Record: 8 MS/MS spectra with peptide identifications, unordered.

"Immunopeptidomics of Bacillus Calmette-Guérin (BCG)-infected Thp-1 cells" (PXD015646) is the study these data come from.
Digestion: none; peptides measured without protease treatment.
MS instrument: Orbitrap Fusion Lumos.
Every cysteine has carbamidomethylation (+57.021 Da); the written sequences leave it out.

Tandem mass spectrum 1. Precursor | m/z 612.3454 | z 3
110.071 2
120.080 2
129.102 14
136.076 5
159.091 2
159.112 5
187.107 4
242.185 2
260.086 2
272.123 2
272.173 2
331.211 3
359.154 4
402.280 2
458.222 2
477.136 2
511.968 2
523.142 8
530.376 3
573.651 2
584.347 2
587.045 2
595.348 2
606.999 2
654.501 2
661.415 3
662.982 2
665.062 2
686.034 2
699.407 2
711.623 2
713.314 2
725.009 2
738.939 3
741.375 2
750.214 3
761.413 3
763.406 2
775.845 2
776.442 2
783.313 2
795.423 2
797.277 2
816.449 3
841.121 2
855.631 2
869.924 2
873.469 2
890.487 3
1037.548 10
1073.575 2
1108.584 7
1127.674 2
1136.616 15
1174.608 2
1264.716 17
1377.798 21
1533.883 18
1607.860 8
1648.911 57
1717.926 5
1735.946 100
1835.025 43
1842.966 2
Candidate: VSDGVIKVFNDMKVRK [confident, 99%]
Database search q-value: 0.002
Protein match: Cofilin-1 (CFL1, P23528)
Neutral mass: 1834.014 Da
Annotation:
110.071 2 ?
120.080 2 Imm-F
129.102 14 y(1)-18
136.076 5 ?
159.091 2 ?
159.112 5 a(2)
187.107 4 b(2)
242.185 2 IK internal
260.086 2 SDG internal
272.123 2 DGV internal
272.173 2 ?
331.211 3 y(5)(2+)
359.154 4 b(4)
402.280 2 y(3)
458.222 2 b(5)
477.136 2 ?
511.968 2 y(13)(3+)
523.142 8 ?
530.376 3 y(4)
573.651 2 ?
584.347 2 ?
587.045 2 ?
595.348 2 ?
606.999 2 ?
654.501 2 ?
661.415 3 y(5)
662.982 2 ?
665.062 2 ?
686.034 2 ?
699.407 2 b(7)
711.623 2 ?
713.314 2 ?
725.009 2 ?
738.939 3 y(12)(2+)
741.375 2 ?
750.214 3 ?
761.413 3 ?
763.406 2 ?
775.845 2 ?
776.442 2 y(6)
783.313 2 ?
795.423 2 ?
797.277 2 ?
816.449 3 y(14)-17(2+)
841.121 2 ?
855.631 2 ?
869.924 2 ?
873.469 2 ?
890.487 3 y(7)
1037.548 10 y(8)
1073.575 2 ?
1108.584 7 ?
1127.674 2 ?
1136.616 15 y(9)
1174.608 2 b(11)
1264.716 17 y(10)
1377.798 21 y(11)
1533.883 18 y(13)
1607.860 8 ?
1648.911 57 y(14)
1717.926 5 y(15)-18
1735.946 100 y(15)
1835.025 43 p
1842.966 2 ?

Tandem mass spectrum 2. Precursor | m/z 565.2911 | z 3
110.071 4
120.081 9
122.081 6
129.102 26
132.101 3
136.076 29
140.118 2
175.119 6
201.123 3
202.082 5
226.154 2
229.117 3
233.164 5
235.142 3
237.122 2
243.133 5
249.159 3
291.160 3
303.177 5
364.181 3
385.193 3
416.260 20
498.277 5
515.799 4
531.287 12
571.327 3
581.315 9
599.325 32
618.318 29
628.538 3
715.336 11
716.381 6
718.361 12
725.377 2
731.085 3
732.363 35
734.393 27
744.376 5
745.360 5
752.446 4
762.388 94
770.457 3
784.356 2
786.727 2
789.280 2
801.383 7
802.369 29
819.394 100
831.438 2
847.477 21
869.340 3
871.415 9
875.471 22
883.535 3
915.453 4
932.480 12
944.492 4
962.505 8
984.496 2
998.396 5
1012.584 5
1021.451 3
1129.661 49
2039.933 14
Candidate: NNRITYISNSDLQR [confident, 99%]
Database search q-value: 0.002
Protein match: Toll-like receptor 2 (TLR2, O60603)
Neutral mass: 1692.851 Da
Annotation:
110.071 4 ?
120.081 9 ?
122.081 6 ?
129.102 26 ?
132.101 3 ?
136.076 29 Imm-Y
140.118 2 ?
175.119 6 y(1)
201.123 3 IS internal
202.082 5 SN internal
226.154 2 ?
229.117 3 DL internal
233.164 5 ?
235.142 3 ?
237.122 2 ?
243.133 5 ?
249.159 3 ?
291.160 3 b(5)-18(2+)
303.177 5 y(2)
364.181 3 ?
385.193 3 b(3)
416.260 20 y(3)
498.277 5 b(4)
515.799 4 ?
531.287 12 y(4)
571.327 3 a(5)
581.315 9 b(5)-18
599.325 32 b(5)
618.318 29 y(5)
628.538 3 ?
715.336 11 y(6)-17
716.381 6 ?
718.361 12 ?
725.377 2 ?
731.085 3 ?
732.363 35 y(6)
734.393 27 a(6)
744.376 5 b(6)-18
745.360 5 b(6)-17
752.446 4 ?
762.388 94 b(6)
770.457 3 ?
784.356 2 ?
786.727 2 ?
789.280 2 ?
801.383 7 y(7)-18
802.369 29 y(7)-17
819.394 100 y(7)
831.438 2 ?
847.477 21 a(7)
869.340 3 ?
871.415 9 ?
875.471 22 b(7)
883.535 3 ?
915.453 4 y(8)-17
932.480 12 y(8)
944.492 4 b(8)-18
962.505 8 b(8)
984.496 2 ?
998.396 5 ?
1012.584 5 ?
1021.451 3 ?
1129.661 49 ?
2039.933 14 ?

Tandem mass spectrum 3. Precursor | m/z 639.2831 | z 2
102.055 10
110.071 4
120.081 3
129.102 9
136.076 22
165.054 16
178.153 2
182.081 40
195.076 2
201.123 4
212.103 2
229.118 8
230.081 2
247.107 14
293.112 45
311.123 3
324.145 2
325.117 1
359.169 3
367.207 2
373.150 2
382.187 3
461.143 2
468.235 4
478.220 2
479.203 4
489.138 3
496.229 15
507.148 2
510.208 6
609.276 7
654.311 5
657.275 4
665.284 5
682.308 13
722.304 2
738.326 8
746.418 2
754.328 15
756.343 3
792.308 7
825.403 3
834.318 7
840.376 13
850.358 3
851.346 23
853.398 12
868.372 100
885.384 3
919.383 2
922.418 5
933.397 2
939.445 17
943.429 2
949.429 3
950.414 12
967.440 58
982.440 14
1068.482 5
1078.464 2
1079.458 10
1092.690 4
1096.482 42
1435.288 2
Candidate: NPFHWGEVEY [confident, 99%]
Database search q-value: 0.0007
Protein match: Fatty acyl-CoA reductase 1 (FAR1, Q8WVX9)
Neutral mass: 1276.552 Da
Annotation:
102.055 10 Imm-E
110.071 4 Imm-H
120.081 3 Imm-F
129.102 9 ?
136.076 22 Imm-Y
165.054 16 ?
178.153 2 ?
182.081 40 y(1)
195.076 2 b(2)-17
201.123 4 EV-28 internal
212.103 2 b(2)
229.118 8 EV internal
230.081 2 ?
247.107 14 ?
293.112 45 y(2)-18
311.123 3 y(2)
324.145 2 HW internal
325.117 1 ?
359.169 3 b(3)
367.207 2 ?
373.150 2 WGE internal
382.187 3 PFH internal
461.143 2 ?
468.235 4 a(4)
478.220 2 b(4)-18
479.203 4 b(4)-17
489.138 3 ?
496.229 15 b(4)
507.148 2 ?
510.208 6 HWGE internal
609.276 7 ?
654.311 5 a(5)
657.275 4 ?
665.284 5 b(5)-17
682.308 13 b(5)
722.304 2 b(6)-17
738.326 8 ?
746.418 2 ?
754.328 15 PFHWGE internal
756.343 3 ?
792.308 7 ?
825.403 3 ?
834.318 7 ?
840.376 13 a(7)
850.358 3 b(7)-18
851.346 23 b(7)-17
853.398 12 ?
868.372 100 b(7)
885.384 3 ?
919.383 2 ?
922.418 5 ?
933.397 2 ?
939.445 17 a(8)
943.429 2 ?
949.429 3 b(8)-18
950.414 12 b(8)-17
967.440 58 b(8)
982.440 14 ?
1068.482 5 a(9)
1078.464 2 b(9)-18
1079.458 10 b(9)-17
1092.690 4 ?
1096.482 42 b(9)
1435.288 2 ?

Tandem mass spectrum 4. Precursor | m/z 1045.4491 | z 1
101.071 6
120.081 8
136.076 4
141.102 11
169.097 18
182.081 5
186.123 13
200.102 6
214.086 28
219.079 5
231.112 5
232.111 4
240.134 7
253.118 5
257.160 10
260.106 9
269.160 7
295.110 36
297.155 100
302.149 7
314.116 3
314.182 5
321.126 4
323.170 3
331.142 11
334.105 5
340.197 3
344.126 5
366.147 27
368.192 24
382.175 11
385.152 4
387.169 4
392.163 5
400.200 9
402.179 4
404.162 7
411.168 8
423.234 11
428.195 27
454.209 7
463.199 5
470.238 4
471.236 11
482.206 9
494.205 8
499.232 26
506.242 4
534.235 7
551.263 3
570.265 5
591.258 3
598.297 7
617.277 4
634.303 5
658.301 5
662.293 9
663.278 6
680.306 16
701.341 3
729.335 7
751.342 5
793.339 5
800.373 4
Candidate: FM[Oxidation]APAQMAY [confident, 99%]
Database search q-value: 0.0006
Protein match: Stromal membrane-associated protein 2 (SMAP2, Q8WU79)
Neutral mass: 1044.442 Da
Annotation:
101.071 6 Imm-Q
120.081 8 Imm-F
136.076 4 Imm-Y
141.102 11 ?
169.097 18 ?
182.081 5 y(1)
186.123 13 ?
200.102 6 ?
214.086 28 ?
219.079 5 ?
231.112 5 b(2)-64
232.111 4 ?
240.134 7 APA internal
253.118 5 y(2)
257.160 10 ?
260.106 9 ?
269.160 7 ?
295.110 36 b(2)
297.155 100 PAQ internal
302.149 7 b(3)-64
314.116 3 ?
314.182 5 ?
321.126 4 ?
323.170 3 ?
331.142 11 AQM internal
334.105 5 ?
340.197 3 ?
344.126 5 ?
366.147 27 b(3)
368.192 24 APAQ internal
382.175 11 ?
385.152 4 ?
387.169 4 M[Oxidation]APA internal
392.163 5 ?
400.200 9 ?
402.179 4 AQMA internal
404.162 7 ?
411.168 8 ?
423.234 11 ?
428.195 27 PAQM internal
454.209 7 ?
463.199 5 b(4)
470.238 4 b(5)-64
471.236 11 ?
482.206 9 ?
494.205 8 y(4)-18
499.232 26 PAQMA internal
506.242 4 a(5)
534.235 7 b(5)
551.263 3 ?
570.265 5 ?
591.258 3 ?
598.297 7 b(6)-64
617.277 4 ?
634.303 5 a(6)
658.301 5 ?
662.293 9 b(6)
663.278 6 y(6)-17
680.306 16 y(6)
701.341 3 ?
729.335 7 b(7)-64
751.342 5 y(7)
793.339 5 b(7)
800.373 4 b(8)-64

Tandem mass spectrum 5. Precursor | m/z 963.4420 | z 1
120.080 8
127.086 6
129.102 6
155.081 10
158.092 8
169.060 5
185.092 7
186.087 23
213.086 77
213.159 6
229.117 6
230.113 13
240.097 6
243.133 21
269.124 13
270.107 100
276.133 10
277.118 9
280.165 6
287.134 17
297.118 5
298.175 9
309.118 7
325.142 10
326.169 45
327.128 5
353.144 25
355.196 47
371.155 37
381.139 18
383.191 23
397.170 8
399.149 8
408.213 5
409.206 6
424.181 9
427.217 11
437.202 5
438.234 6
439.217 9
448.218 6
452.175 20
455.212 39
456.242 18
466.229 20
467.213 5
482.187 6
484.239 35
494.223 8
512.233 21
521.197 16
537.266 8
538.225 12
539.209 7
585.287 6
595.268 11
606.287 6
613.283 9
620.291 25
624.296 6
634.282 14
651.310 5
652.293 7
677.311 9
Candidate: NATGPDLEF [fairly confident, 90%]
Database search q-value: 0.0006
Protein match: WD repeat-containing protein 47 (WDR47, O94967)
Neutral mass: 962.435 Da
Annotation:
120.080 8 Imm-F
127.086 6 ?
129.102 6 ?
155.081 10 ?
158.092 8 a(2)
169.060 5 ?
185.092 7 ?
186.087 23 b(2)
213.086 77 ?
213.159 6 ?
229.117 6 ?
230.113 13 ?
240.097 6 ?
243.133 21 ?
269.124 13 ?
270.107 100 ?
276.133 10 ?
277.118 9 y(2)-18
280.165 6 ?
287.134 17 b(3)
297.118 5 ?
298.175 9 ?
309.118 7 ?
325.142 10 ?
326.169 45 ?
327.128 5 b(4)-17
353.144 25 ?
355.196 47 ?
371.155 37 ?
381.139 18 ?
383.191 23 ?
397.170 8 ?
399.149 8 ?
408.213 5 y(3)
409.206 6 ?
424.181 9 b(5)-17
427.217 11 ?
437.202 5 ?
438.234 6 ?
439.217 9 ?
448.218 6 ?
452.175 20 ?
455.212 39 ?
456.242 18 ?
466.229 20 ?
467.213 5 ?
482.187 6 ?
484.239 35 ?
494.223 8 ?
512.233 21 ?
521.197 16 ?
537.266 8 ?
538.225 12 b(6)-18
539.209 7 b(6)-17
585.287 6 ?
595.268 11 ?
606.287 6 ?
613.283 9 ?
620.291 25 y(5)
624.296 6 ?
634.282 14 ?
651.310 5 b(7)-18
652.293 7 b(7)-17
677.311 9 y(6)

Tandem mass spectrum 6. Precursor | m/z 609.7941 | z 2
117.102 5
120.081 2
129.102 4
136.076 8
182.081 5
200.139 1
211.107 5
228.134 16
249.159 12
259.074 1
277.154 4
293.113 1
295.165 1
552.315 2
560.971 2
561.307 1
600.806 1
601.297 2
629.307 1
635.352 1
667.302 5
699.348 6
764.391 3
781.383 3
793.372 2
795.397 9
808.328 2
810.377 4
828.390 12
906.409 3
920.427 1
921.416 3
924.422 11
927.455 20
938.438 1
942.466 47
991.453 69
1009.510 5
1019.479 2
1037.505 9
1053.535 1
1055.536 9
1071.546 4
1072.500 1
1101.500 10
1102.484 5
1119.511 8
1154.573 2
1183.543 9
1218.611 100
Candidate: VQYEM[Oxidation]RTLY [confident, 99%]
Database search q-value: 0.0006
Protein match: Small ribosomal subunit protein uS10m (MRPS10, P82664)
Neutral mass: 1217.574 Da
Annotation:
117.102 5 ?
120.081 2 ?
129.102 4 ?
136.076 8 Imm-Y
182.081 5 y(1)
200.139 1 a(2)
211.107 5 b(2)-17
228.134 16 b(2)
249.159 12 ?
259.074 1 ?
277.154 4 y(2)-18
293.113 1 ?
295.165 1 y(2)
552.315 2 y(4)
560.971 2 ?
561.307 1 ?
600.806 1 ?
601.297 2 ?
629.307 1 ?
635.352 1 y(5)-64
667.302 5 ?
699.348 6 y(5)
764.391 3 y(6)-64
781.383 3 ?
793.372 2 ?
795.397 9 ?
808.328 2 ?
810.377 4 y(6)-18
828.390 12 y(6)
906.409 3 b(7)-18
920.427 1 ?
921.416 3 ?
924.422 11 b(7)
927.455 20 y(7)-64
938.438 1 ?
942.466 47 ?
991.453 69 y(7)
1009.510 5 a(8)
1019.479 2 ?
1037.505 9 b(8)
1053.535 1 ?
1055.536 9 ?
1071.546 4 ?
1072.500 1 ?
1101.500 10 y(8)-18
1102.484 5 y(8)-17
1119.511 8 y(8)
1154.573 2 ?
1183.543 9 ?
1218.611 100 ?

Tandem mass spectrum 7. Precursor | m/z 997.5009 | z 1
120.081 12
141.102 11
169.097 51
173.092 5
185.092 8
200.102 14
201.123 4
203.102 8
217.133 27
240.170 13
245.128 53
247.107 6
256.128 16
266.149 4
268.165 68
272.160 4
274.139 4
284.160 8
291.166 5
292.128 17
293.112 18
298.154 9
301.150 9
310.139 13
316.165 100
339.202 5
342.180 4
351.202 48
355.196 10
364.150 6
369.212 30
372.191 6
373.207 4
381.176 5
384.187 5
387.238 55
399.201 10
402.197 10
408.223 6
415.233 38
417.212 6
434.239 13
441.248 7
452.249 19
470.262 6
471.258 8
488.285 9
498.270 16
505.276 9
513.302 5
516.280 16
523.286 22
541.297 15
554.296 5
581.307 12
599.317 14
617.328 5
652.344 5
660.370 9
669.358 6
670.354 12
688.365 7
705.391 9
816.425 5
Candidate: FPAVTTAQY [confident, 99%]
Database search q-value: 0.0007
Protein match: Valine--tRNA ligase (VARS1, P26640)
Neutral mass: 996.494 Da
Annotation:
120.081 12 Imm-F
141.102 11 ?
169.097 51 ?
173.092 5 ?
185.092 8 ?
200.102 14 ?
201.123 4 ?
203.102 8 ?
217.133 27 a(2)
240.170 13 ?
245.128 53 b(2)
247.107 6 ?
256.128 16 TTA-18 internal
266.149 4 ?
268.165 68 PAV internal
272.160 4 AVT internal
274.139 4 TTA internal
284.160 8 ?
291.166 5 ?
292.128 17 y(2)-18
293.112 18 ?
298.154 9 ?
301.150 9 TAQ internal
310.139 13 y(2)
316.165 100 b(3)
339.202 5 ?
342.180 4 ?
351.202 48 ?
355.196 10 ?
364.150 6 ?
369.212 30 PAVT internal
372.191 6 ?
373.207 4 AVTT internal
381.176 5 y(3)
384.187 5 ?
387.238 55 a(4)
399.201 10 ?
402.197 10 TTAQ internal
408.223 6 ?
415.233 38 b(4)
417.212 6 ?
434.239 13 ?
441.248 7 ?
452.249 19 ?
470.262 6 PAVTT internal
471.258 8 ?
488.285 9 a(5)
498.270 16 b(5)-18
505.276 9 ?
513.302 5 ?
516.280 16 b(5)
523.286 22 ?
541.297 15 PAVTTA internal
554.296 5 ?
581.307 12 ?
599.317 14 b(6)-18
617.328 5 b(6)
652.344 5 ?
660.370 9 a(7)
669.358 6 ?
670.354 12 b(7)-18
688.365 7 b(7)
705.391 9 ?
816.425 5 b(8)

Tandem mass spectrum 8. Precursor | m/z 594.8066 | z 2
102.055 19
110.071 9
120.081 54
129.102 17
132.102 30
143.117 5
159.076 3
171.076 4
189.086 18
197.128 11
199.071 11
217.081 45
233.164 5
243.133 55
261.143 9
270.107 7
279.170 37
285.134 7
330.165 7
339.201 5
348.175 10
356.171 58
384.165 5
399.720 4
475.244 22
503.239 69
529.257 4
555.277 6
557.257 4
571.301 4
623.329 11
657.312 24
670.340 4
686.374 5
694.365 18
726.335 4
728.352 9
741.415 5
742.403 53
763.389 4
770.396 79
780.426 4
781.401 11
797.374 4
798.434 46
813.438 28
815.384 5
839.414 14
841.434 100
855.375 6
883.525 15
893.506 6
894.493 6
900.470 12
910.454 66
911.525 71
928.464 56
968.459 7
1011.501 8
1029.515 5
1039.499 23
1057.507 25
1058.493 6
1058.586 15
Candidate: FAHFPGLASEL [confident, 99%]
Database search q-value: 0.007
Protein match: Up-regulator of cell proliferation (URGCP, Q8TCY9)
Neutral mass: 1187.599 Da
Annotation:
102.055 19 Imm-E
110.071 9 Imm-H
120.081 54 Imm-F
129.102 17 ?
132.102 30 y(1)
143.117 5 ?
159.076 3 AS internal
171.076 4 ?
189.086 18 SE-28 internal
197.128 11 ?
199.071 11 SE-18 internal
217.081 45 SE internal
233.164 5 ?
243.133 55 y(2)-18
261.143 9 y(2)
270.107 7 ?
279.170 37 ?
285.134 7 HF internal
330.165 7 y(3)-18
339.201 5 PGLA internal
348.175 10 y(3)
356.171 58 b(3)
384.165 5 ?
399.720 4 ?
475.244 22 a(4)
503.239 69 b(4)
529.257 4 b(10)(2+)
555.277 6 PGLASE internal
557.257 4 ?
571.301 4 y(6)-18
623.329 11 ?
657.312 24 b(6)
670.340 4 ?
686.374 5 y(7)
694.365 18 ?
726.335 4 ?
728.352 9 ?
741.415 5 ?
742.403 53 a(7)
763.389 4 ?
770.396 79 b(7)
780.426 4 ?
781.401 11 ?
797.374 4 ?
798.434 46 ?
813.438 28 a(8)
815.384 5 ?
839.414 14 ?
841.434 100 b(8)
855.375 6 ?
883.525 15 ?
893.506 6 ?
894.493 6 ?
900.470 12 a(9)
910.454 66 b(9)-18
911.525 71 ?
928.464 56 b(9)
968.459 7 ?
1011.501 8 ?
1029.515 5 a(10)
1039.499 23 b(10)-18
1057.507 25 b(10)
1058.493 6 ?
1058.586 15 ?